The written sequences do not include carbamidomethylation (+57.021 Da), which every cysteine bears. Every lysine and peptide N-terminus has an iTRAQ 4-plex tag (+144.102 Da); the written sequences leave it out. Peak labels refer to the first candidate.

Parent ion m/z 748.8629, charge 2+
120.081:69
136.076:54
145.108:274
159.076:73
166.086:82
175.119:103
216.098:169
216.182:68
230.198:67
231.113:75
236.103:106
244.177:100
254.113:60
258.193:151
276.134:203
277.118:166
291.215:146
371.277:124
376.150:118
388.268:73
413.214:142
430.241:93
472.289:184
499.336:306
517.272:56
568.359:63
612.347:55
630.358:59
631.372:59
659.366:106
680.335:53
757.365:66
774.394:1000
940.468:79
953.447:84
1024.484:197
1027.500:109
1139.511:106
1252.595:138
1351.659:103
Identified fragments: 166.09 (y1 +F), 258.19 (b1 +L), 371.28 (b2 +L), 499.34 (b3 +Q), 659.37 (b4 +C), 774.39 (b5 +D), 276.13 (y2-H2O), 277.12 (y2-NH3), 757.37 (b5-NH3), 940.47 (b7-H2O), 1027.50 (b8-H2O), 230.20 (a1), 631.37 (a4), 159.08 (internal SA), 216.10 (internal SQ), 120.08 (imm. F), 145.11 (intact tag)
Top candidate: LLQCDPSSASQF [confident, 99%]
Matched intensity: 58% | Backbone bonds with an ion: 6 of 11 | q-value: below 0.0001 | Residues whose order the peaks leave open: P6-Q11

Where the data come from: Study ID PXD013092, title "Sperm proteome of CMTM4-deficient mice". The sample material stems from Mus musculus. Protease for the digest: trypsin. MS used: Q Exactive.